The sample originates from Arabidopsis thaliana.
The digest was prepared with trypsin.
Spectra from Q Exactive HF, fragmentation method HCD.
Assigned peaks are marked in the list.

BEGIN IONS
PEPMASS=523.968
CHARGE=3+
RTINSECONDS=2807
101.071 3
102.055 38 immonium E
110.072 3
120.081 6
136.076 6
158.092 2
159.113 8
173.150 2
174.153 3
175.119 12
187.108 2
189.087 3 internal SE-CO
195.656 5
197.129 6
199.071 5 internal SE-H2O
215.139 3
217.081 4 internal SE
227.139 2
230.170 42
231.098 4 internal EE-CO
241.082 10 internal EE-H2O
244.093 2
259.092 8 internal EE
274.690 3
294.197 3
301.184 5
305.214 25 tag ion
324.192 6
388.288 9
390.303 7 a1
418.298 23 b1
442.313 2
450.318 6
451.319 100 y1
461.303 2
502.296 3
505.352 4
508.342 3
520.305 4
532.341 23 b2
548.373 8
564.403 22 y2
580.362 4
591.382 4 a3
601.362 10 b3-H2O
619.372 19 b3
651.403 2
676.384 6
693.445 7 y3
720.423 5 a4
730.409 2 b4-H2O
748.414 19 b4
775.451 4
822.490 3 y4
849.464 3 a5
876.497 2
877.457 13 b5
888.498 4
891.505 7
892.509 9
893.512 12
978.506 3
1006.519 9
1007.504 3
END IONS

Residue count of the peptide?
Number of residues: 8.

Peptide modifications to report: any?
Yes, record a TMTpro tag on the N-terminus and a TMTpro tag on K8.

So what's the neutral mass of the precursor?
The neutral mass is 1568.882 Da, from (m/z − 1.00728) × 3.

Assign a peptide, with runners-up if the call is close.
(+304.21)-INSEEEIK(+304.21)
Certainty: high, 90%
Close rivals: -

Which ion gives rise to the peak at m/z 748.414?
m/z 748.414: b4, the first 4 residues (INSE), charge 1+.

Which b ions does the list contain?
b1, b2, b3, b4 and b5.

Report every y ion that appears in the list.
y1, y2, y3 and y4.